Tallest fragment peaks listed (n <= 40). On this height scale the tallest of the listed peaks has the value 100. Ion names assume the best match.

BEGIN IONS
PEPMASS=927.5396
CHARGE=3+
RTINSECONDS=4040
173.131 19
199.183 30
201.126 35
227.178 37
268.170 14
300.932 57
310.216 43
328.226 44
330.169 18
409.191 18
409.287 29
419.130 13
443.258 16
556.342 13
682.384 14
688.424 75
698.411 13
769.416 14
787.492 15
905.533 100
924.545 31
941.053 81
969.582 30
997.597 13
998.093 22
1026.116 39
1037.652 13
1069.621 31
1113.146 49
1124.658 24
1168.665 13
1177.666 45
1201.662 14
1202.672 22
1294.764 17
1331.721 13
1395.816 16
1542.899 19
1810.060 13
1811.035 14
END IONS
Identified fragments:
688.424  y6
787.492  y7
924.545  y8
1037.652  y9
1124.658  y10
1294.764  y12
1395.816  y13
698.411  y13++
1542.899  y14
1810.060  y17
905.533  y17++
941.053  y18++
997.597  y19++
1026.116  y20++
1069.621  y21++
1113.146  y22++
1177.666  y23++
227.178  b2
328.226  b3
556.342  b5
1168.665  y23-H2O++
310.216  b3-H2O
409.287  b4-H2O
769.416  b8-H2O
199.183  a2
173.131  int(TV-CO)
201.126  int(TV)
268.170  int(PAV)
330.169  int(TVE)
443.258  int(LTVE)
998.093  y19++ M+1
Suggested sequence: ILTVESSGIAPAVFTGLSLHVPVVFAR
Assignment confidence: near certain
Calculated monoisotopic mass: 2779.5636 Da
Precursor mass error: +12.0 ppm
Share of listed intensity explained: 83%
Bonds covered: 17 of 26
Protein's organism: Leuconostoc gelidum
Residues the ladder does not order: P11-V13, G16-L17, P22-R27

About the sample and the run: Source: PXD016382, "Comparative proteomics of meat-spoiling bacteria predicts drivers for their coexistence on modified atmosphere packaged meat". Sample conditions: material: bacterial cells; medium: meat simulation medium; time: exponential growth phase. Enzymatic digestion was performed using trypsin. Setup: Q Exactive HF-X, HCD.